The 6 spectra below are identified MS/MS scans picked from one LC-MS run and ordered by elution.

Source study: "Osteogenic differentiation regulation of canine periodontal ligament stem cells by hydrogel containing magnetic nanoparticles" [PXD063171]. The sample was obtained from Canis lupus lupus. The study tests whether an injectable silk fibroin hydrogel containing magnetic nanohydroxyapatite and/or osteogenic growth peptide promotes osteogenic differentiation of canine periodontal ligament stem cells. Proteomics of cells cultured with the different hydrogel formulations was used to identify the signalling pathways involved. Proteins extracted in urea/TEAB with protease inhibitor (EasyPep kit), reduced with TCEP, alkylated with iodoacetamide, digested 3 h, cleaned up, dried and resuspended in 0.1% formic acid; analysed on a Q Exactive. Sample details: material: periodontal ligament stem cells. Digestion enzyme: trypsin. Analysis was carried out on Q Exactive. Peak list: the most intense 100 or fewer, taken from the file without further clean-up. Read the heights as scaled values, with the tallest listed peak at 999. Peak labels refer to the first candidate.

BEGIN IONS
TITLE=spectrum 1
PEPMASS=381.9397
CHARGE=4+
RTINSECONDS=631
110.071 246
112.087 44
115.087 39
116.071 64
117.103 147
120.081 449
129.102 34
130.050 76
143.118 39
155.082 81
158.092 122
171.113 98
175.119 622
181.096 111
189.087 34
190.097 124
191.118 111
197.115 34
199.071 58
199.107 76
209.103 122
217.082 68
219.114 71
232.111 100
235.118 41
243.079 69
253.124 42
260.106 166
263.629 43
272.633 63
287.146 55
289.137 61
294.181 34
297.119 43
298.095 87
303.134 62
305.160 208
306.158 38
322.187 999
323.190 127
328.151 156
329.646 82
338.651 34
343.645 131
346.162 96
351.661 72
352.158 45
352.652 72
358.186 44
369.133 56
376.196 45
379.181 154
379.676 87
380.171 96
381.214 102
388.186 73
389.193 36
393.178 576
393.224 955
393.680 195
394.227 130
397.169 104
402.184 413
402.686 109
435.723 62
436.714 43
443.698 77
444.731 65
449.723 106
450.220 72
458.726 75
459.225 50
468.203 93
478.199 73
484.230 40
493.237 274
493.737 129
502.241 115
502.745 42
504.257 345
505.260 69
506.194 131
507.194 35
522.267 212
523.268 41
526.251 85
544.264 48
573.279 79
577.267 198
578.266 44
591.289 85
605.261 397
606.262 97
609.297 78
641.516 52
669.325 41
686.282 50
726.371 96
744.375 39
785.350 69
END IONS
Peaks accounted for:
y1	175.119
y2	322.187
y3	393.224
y3(2+)	197.115
y4	522.267
y5	609.297
b2	260.106
b3	397.169
b4	468.203
b5	605.261
b5(2+)	303.134
b6(2+)	351.661
b7(2+)	402.184
b8(2+)	458.726
b9(2+)	502.241
y1-NH3	158.092
y2-NH3	305.160
y3-NH3	376.196
y4-H2O	504.257
y4-NH3(2+)	253.124
y5-H2O	591.289
b7-H2O	785.350
b7-H2O(2+)	393.178
b8-H2O(2+)	449.723
b9-H2O(2+)	493.237
a2	232.111
a5	577.267
internal PT-CO	171.113
internal PT-H2O	181.096
internal SE-CO	189.087
internal AF-CO	191.118
internal SE-H2O	199.071
internal PT	199.107
internal HA	209.103
internal SE	217.082
internal AF	219.114
internal HP	235.118
internal C[Carbamidomethyl]H	298.095
internal AHP	306.158
internal HAH	346.162
internal C[Carbamidomethyl]HA	369.133
internal C[Carbamidomethyl]HAH	506.194
Imm-H	110.071
Imm-R-NH3	112.087
Imm-F	120.081
y2 13C	323.190
b7-H2O(2+) 13C	393.680
y3 13C	394.227
b7(2+) 13C	402.686
b8-H2O(2+) 13C	450.220
b8(2+) 13C	459.225
b9-H2O(2+) 13C	493.737
b9(2+) 13C	502.745
y4-H2O 13C	505.260
internal C[Carbamidomethyl]HAH 13C	507.194
y4 13C	523.268
a5 13C	578.266
b5 13C	606.262
Putative peptide: VC[Carbamidomethyl]HAHPTLSEAFR (secure, 99%)
Elemental formula: C66H101N21O19S
Calculated mass: 1523.7303 Da
Share of listed intensity explained: 77%
Cleavages seen: 11 of 12
Order taken from the database: V1-C2

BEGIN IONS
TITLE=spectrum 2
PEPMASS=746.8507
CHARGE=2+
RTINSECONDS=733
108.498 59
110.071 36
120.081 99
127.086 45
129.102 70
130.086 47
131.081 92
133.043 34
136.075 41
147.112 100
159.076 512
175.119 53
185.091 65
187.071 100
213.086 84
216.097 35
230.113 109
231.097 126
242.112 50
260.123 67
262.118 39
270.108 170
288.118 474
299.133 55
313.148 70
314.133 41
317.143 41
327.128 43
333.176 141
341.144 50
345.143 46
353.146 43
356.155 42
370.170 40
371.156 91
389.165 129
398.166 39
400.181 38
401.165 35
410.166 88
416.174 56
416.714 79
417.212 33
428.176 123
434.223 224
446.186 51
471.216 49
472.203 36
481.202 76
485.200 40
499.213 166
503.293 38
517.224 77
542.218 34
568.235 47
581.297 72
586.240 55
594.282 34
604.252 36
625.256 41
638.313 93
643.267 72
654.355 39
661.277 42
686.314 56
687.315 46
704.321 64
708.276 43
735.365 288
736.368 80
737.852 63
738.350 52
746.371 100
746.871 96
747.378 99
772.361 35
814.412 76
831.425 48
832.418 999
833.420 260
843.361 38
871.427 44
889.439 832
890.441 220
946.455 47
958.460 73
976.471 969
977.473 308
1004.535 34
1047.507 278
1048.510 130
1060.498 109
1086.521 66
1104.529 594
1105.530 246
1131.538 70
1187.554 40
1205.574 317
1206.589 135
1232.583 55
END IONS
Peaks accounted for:
y1	147.112
y3	333.176
y4	434.223
y6	638.313
y7	735.365
y8	832.418
y8(2+)	416.714
y9	889.439
y10	976.471
y11	1047.507
y12	1104.529
y13	1205.574
b2	159.076
b3	288.118
b4	389.165
b5	446.186
b6	517.224
b7	604.252
b8	661.277
y1-H2O	129.102
y1-NH3	130.086
y8-H2O	814.412
y9-H2O	871.427
y10-H2O	958.460
y12-H2O	1086.521
y13-H2O(2+)	594.282
b3-H2O	270.108
b4-H2O	371.156
b5-H2O	428.176
b6-H2O	499.213
b7-H2O	586.240
b8-H2O	643.267
a2	131.081
a3	260.123
internal GE	187.071
internal ET-H2O	213.086
internal GAS	216.097
internal TGA	230.113
internal ET	231.097
internal SGP	242.112
internal ASGP	313.148
internal TGAS	317.143
Imm-F	120.081
y8(2+) 13C	417.212
y7 13C	736.368
y8 13C	833.420
y9 13C	890.441
y10 13C	977.473
y11 13C	1048.510
y12 13C	1105.530
Putative peptide: TGETGASGPPGFTGEK (secure, 99%)
Elemental formula: C63H97N17O25
Calculated mass: 1491.6842 Da
Share of listed intensity explained: 78%
Cleavages seen: 12 of 15
Order taken from the database: T1-G2, G11-F12, G14-E15

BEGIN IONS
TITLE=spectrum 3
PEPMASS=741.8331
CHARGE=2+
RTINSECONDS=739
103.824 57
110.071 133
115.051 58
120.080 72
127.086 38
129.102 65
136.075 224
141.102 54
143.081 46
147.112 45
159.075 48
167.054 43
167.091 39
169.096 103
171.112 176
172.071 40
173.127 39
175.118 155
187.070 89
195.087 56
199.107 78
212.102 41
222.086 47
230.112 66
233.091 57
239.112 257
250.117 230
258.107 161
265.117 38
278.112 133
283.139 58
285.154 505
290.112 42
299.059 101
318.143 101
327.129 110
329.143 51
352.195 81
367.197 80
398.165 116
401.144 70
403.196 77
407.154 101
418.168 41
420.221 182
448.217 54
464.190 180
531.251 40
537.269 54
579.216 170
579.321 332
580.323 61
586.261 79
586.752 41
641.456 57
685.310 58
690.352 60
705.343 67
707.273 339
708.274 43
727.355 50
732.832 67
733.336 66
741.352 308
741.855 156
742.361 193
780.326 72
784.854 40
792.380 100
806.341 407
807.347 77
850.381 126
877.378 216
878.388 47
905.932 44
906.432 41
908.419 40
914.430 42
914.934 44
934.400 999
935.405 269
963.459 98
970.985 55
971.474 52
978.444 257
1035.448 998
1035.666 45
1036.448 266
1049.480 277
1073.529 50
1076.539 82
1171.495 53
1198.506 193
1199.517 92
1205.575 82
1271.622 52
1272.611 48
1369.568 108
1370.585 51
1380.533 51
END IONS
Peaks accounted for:
y1	175.118
y3	464.190
y4	579.216
y5	707.273
y6	806.341
y7	877.378
y8	934.400
y9	1035.448
y10	1198.506
y12	1369.568
b2	171.112
b3	285.154
b4	448.217
b5-H2O	531.251
a4	420.221
prec-H2O(2+)	732.832
internal TG	159.075
internal GN	172.071
internal TGA-H2O	212.102
internal TGA	230.112
internal NY-CO	250.117
internal YT	265.117
internal NY	278.112
Imm-Y	136.075
y5 13C	708.274
prec-H2O(2+) 13C	733.336
y6 13C	807.347
y7 13C	878.388
y8 13C	935.405
y9 13C	1036.448
y10 13C	1199.517
Putative peptide: LGNYTGAVQDC[Carbamidomethyl]ER (secure, 99%)
Elemental formula: C60H95N19O23S
Calculated mass: 1481.6569 Da
Share of listed intensity explained: 52%
Cleavages seen: 11 of 12
Order taken from the database: C11-E12

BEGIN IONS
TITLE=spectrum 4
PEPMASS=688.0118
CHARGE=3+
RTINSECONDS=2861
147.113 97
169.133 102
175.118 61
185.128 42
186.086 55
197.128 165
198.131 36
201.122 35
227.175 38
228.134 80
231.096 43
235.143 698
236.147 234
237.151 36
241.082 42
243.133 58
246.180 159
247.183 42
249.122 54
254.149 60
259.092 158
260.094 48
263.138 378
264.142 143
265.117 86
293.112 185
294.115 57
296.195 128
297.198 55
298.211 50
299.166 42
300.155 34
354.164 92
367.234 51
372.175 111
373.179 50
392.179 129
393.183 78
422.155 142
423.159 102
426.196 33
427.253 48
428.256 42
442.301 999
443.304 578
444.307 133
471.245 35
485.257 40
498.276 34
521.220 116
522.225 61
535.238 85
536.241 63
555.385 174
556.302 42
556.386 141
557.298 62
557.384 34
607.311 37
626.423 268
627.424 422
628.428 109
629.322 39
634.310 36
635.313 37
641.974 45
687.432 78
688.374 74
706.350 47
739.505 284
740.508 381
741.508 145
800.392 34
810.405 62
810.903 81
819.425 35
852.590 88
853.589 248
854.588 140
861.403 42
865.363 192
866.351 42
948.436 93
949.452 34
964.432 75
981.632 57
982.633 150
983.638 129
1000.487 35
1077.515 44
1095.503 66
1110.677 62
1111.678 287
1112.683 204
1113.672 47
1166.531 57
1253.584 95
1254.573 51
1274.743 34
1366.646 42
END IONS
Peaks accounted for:
y1	175.118
y4	498.276
y5	629.322
y7	861.403
y8	948.436
y9	1095.503
y10	1166.531
y11	1253.584
y12	1366.646
y15(2+)	810.405
b2	228.134
y6-NH3(2+)	372.175
b4-NH3	426.196
y15(2+) 13C	810.903
Putative peptide: LNNTPGVISAFSTMMSVHR (probable, 90%)
Elemental formula: C88H144N26O27S2
Calculated mass: 2061.0136 Da
Share of listed intensity explained: 8%
Cleavages seen: 11 of 18
Order taken from the database: L1-N2, N3-T4, P5-V7, T13-M14, S16-H18
Likely co-fragmented peptide: VYEELLAIPVVK [z=2] - y1 147.113, y2 246.180, b2 263.138, b3 392.179, y4 442.301, b4 521.220, y5 555.385, y6 626.423, b5 634.310, y7 739.505, y8 852.590, y9 981.632, y10 1110.677

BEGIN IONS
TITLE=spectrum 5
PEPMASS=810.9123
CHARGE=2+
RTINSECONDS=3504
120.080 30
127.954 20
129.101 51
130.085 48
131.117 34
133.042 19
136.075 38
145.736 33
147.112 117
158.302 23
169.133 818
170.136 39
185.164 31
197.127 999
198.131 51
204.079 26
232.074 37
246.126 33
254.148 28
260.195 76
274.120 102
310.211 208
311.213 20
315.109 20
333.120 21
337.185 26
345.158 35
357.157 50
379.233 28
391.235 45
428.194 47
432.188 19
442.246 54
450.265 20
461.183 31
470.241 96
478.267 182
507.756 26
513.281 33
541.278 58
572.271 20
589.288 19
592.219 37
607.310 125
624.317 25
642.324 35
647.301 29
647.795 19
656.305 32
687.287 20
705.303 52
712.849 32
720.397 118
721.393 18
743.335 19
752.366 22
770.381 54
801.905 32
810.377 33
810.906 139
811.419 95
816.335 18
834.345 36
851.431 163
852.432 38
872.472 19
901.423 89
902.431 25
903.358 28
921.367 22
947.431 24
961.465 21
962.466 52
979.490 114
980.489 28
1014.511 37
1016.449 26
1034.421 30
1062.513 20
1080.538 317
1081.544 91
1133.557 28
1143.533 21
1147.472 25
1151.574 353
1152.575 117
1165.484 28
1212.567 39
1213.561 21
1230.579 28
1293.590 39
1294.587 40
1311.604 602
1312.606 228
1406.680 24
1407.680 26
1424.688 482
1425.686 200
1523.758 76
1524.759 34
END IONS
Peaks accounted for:
y1	147.112
y2	260.195
y3	391.235
y4	478.267
y5	607.310
y6	720.397
y7	851.431
y8	979.490
y9	1080.538
y10	1151.574
y11	1311.604
y11(2+)	656.305
y12	1424.688
y12(2+)	712.849
y13	1523.758
b2	197.127
b3	310.211
b4	470.241
b5	541.278
b6	642.324
b7	770.381
b8	901.423
b9	1014.511
b11	1230.579
y1-H2O	129.101
y1-NH3	130.085
y8-NH3	962.466
y10-H2O	1133.557
y11-H2O	1293.590
y11-NH3	1294.587
y11-H2O(2+)	647.301
y12-H2O	1406.680
b6-H2O	624.317
b7-H2O	752.366
b11-H2O	1212.567
a2	169.133
a4	442.246
a5	513.281
prec-H2O(2+)	801.905
prec(2+)	810.906
internal C[Carbamidomethyl]A-CO	204.079
internal C[Carbamidomethyl]A	232.074
internal IC[Carbamidomethyl]-CO	246.126
internal IC[Carbamidomethyl]	274.120
internal C[Carbamidomethyl]AT-H2O	315.109
internal C[Carbamidomethyl]AT	333.120
internal IC[Carbamidomethyl]A	345.158
internal ATQM	432.188
Imm-C(cam)	133.042
a2 13C	170.136
b2 13C	198.131
b3 13C	311.213
y7 13C	852.432
b8 13C	902.431
y8 13C	980.489
y9 13C	1081.544
y10 13C	1152.575
b11-H2O 13C	1213.561
y11 13C	1312.606
y12-H2O 13C	1407.680
y12 13C	1425.686
y13 13C	1524.759
Putative peptide: PVIC[Carbamidomethyl]ATQMLESMIK (probable, 90%)
Elemental formula: C69H121N17O21S3
Calculated mass: 1619.8085 Da
Share of listed intensity explained: 87%
Cleavages seen: 13 of 13
Order taken from the database: none

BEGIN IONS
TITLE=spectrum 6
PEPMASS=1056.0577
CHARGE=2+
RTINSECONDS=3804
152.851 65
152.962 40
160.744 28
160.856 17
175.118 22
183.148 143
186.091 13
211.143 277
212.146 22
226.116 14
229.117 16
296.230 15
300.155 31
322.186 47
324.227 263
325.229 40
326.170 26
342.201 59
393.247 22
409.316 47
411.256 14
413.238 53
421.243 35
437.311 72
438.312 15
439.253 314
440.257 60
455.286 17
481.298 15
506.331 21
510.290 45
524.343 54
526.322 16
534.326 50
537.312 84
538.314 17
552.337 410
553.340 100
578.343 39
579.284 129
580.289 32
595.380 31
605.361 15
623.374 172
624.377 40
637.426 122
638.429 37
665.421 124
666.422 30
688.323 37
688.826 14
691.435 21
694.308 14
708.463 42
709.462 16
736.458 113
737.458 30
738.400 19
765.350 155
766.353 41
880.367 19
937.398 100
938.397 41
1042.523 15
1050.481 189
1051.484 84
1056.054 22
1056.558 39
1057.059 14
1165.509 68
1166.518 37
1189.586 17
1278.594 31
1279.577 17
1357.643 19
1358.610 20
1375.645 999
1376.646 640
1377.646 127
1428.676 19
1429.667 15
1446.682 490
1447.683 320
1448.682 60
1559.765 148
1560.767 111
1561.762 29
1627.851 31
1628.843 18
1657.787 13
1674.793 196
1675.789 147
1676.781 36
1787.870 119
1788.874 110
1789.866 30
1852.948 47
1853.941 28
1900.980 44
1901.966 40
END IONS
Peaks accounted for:
y1	175.118
y2	322.186
y4	579.284
y5	694.308
y6	765.350
y8	937.398
y9	1050.481
y10	1165.509
y11	1278.594
y12	1375.645
y12(2+)	688.323
y13	1446.682
y14	1559.765
y15	1674.793
y16	1787.870
b2	211.143
b3	324.227
b4	437.311
b5	552.337
b6	665.421
b7	736.458
y12-H2O	1357.643
y12-NH3	1358.610
y13-H2O	1428.676
b5-H2O	534.326
a2	183.148
a3	296.230
a4	409.316
a5	524.343
a6	637.426
a7	708.463
prec(2+)	1056.054
internal LD	229.117
internal DIA	300.155
internal PLD	326.170
internal ILD	342.201
internal LDIA	413.238
internal PILD	439.253
internal ILDI	455.286
internal PILDIA	623.374
b2 13C	212.146
b3 13C	325.229
b4 13C	438.312
internal PILD 13C	440.257
b5 13C	553.340
y4 13C	580.289
internal PILDIA 13C	624.377
a6 13C	638.429
b6 13C	666.422
y12(2+) 13C	688.826
a7 13C	709.462
b7 13C	737.458
y6 13C	766.353
y8 13C	938.397
y9 13C	1051.484
prec(2+) 13C	1056.558
prec(2+) 13C2	1057.059
y10 13C	1166.518
y12 13C	1376.646
y12 13C2	1377.646
y13-H2O 13C	1429.667
y13 13C	1447.683
y13 13C2	1448.682
y14 13C	1560.767
y14 13C2	1561.762
y15 13C	1675.789
y15 13C2	1676.781
y16 13C	1788.874
y16 13C2	1789.866
Putative peptide: LPILDIAPLDIGDADQEFR (secure, 99%)
Elemental formula: C95H151N23O31
Calculated mass: 2110.0946 Da
Share of listed intensity explained: 90%
Cleavages seen: 15 of 18
Order taken from the database: L1-P2, G12-D13, Q16-E17